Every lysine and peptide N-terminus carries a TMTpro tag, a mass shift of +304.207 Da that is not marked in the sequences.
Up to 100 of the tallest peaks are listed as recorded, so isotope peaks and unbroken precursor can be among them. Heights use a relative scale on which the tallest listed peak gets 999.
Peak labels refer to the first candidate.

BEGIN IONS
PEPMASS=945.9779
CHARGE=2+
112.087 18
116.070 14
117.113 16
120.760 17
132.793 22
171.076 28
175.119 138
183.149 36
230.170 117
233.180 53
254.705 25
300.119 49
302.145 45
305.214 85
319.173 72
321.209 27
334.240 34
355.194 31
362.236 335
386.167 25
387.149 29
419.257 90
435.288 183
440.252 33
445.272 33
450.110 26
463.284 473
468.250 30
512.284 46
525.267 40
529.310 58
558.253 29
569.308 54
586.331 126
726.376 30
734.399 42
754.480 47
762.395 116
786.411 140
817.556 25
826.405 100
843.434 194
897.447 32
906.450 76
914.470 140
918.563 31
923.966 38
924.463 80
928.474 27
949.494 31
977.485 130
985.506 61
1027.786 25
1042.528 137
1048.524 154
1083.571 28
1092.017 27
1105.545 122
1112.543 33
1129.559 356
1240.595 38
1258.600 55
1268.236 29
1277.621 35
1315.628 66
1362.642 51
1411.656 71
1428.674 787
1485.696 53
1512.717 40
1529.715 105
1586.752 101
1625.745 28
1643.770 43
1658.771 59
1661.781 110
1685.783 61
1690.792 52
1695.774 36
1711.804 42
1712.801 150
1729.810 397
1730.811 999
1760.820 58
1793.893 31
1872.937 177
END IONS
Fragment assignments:
- 175.119: y1
- 319.173: y3
- 529.310: y5
- 586.331: y6
- 786.411: y8
- 843.434: y9
- 914.470: y10
- 985.506: y11
- 1042.528: y12
- 1129.559: y13
- 1258.600: y14
- 1315.628: y15
- 1428.674: y16
- 1529.715: y17
- 362.236: b1
- 463.284: b2
- 762.395: b5
- 906.450: b7
- 977.485: b8
- 1048.524: b9
- 1105.545: b10
- 1362.642: b13
- 302.145: y3-NH3
- 512.284: y5-NH3
- 569.308: y6-NH3
- 826.405: y9-NH3
- 897.447: y10-NH3
- 1112.543: y13-NH3
- 1240.595: y14-H2O
- 1411.656: y16-NH3
- 445.272: b2-H2O
- 334.240: a1
- 435.288: a2
- 734.399: a5
- 949.494: a8
- 171.076: P[Oxidation]G internal
- 300.119: P[Oxidation]GE internal
- 387.149: P[Oxidation]GES internal
- 525.267: P[Oxidation]SGPIG internal
- 112.087: imm. R-NH3
- 305.214: cleaved tag
Rank 1: GTP[Oxidation]GESGAAGP[Oxidation]SGPIGSR
P(correct): 75%
Precursor neutral mass: 1889.941 Da

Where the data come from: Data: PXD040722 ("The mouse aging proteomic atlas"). Biological source: Mus musculus. Experimental condition: strain: C57BL/6J; genotype: wild type; mixed in run: ages 6, 15, 24 and 30 months. The protease here was trypsin. The mass spectrometer used for acquisition was Orbitrap Fusion Lumos.